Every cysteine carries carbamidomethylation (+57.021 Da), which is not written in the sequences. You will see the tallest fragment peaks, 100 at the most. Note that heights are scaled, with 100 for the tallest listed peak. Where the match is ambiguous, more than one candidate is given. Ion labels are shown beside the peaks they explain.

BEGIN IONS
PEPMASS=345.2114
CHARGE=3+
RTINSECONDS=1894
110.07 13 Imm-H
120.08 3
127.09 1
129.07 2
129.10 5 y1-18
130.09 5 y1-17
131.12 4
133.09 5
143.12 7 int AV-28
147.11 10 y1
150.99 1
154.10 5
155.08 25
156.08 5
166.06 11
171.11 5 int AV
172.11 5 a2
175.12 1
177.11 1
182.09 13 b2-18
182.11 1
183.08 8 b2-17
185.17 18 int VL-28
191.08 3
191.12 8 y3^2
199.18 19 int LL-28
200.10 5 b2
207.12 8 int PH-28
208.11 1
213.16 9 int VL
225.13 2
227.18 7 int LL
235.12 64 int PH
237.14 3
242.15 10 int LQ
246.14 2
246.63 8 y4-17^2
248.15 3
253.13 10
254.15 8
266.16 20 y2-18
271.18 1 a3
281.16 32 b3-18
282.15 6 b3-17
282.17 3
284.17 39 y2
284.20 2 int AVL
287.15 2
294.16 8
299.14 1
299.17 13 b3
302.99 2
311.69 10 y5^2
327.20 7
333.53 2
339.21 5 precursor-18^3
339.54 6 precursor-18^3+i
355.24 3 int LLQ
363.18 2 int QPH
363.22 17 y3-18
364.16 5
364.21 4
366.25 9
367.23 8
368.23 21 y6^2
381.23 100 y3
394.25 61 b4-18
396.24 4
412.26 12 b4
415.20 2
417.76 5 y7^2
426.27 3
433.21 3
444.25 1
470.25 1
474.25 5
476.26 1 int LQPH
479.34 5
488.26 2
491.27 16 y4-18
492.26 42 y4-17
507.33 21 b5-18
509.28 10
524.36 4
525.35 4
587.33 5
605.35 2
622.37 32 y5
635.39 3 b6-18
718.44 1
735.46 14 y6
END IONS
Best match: QAVLLQPHK
ID confidence: 99%
Runners-up: -
Mods: none; Molecular formula: C47H80N14O12; Species: Homo sapiens; Precursor neutral mass: 1032.612 Da

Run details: The sample under study is from Homo sapiens. Spectra were acquired by HCD fragmentation.